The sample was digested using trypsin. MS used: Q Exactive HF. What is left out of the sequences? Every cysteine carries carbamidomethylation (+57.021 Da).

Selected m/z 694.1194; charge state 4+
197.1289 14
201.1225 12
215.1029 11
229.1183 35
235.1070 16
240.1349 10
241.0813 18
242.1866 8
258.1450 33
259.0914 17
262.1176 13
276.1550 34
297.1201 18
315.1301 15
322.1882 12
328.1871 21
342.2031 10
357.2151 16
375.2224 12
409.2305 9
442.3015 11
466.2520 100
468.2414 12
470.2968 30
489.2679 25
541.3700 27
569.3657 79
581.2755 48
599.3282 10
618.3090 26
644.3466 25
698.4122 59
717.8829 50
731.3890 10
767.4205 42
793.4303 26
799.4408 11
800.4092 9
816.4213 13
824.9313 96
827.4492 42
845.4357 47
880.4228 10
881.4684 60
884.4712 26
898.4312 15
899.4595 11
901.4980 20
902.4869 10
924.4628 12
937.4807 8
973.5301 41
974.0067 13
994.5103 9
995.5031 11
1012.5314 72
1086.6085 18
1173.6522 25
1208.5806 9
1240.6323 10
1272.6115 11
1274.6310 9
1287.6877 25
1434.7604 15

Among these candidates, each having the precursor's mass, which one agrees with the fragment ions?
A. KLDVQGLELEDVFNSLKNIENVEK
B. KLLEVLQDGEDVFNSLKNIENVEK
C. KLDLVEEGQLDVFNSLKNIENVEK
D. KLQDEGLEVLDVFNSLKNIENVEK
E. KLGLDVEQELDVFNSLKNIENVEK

C, that is, KLDLVEEGQLDVFNSLKNIENVEK.

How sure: near certain
Peak annotations: 201.1225: int(SL); 215.1029: int(DV); 229.1183: int(LD); 241.0813: int(EE-H2O); 242.1866: b_2; 258.1450: y_2-H2O; 259.0914: int(EE); 262.1176: int(FN); 276.1550: y_2; 297.1201: int(EGQ-H2O); 315.1301: int(EGQ); 328.1871: int(DLV); 342.2031: int(LDL); 357.2151: b_3; 375.2224: y_3; 442.3015: a_4; 470.2968: b_4; 489.2679: y_4; 541.3700: a_5; 569.3657: b_5; 618.3090: y_5; 644.3466: y_11(2+); 698.4122: b_6; 717.8829: y_12(2+); 731.3890: y_6; 767.4205: y_13(2+); 800.4092: b_21(3+); 816.4213: y_14-NH3(2+); 824.9313: y_14(2+); 827.4492: b_7; 845.4357: y_7; 881.4684: y_15(2+); 884.4712: b_8; 973.5301: y_8; 974.0067: y_17(2+); 994.5103: b_9-H2O; 995.5031: b_9-NH3; 1012.5314: b_9; 1086.6085: y_9; 1173.6522: y_10; 1240.6323: b_11; 1287.6877: y_11; 1434.7604: y_12
Further peaks fit a co-eluting peptide: ALHDNFSIKEGLMTTIHAYTGDQMVLDGPHR (5+, m/z 694.34): 322.1882: b_3; 409.2305: y_3; 466.2520: y_4; 581.2755: y_5; 793.4303: y_7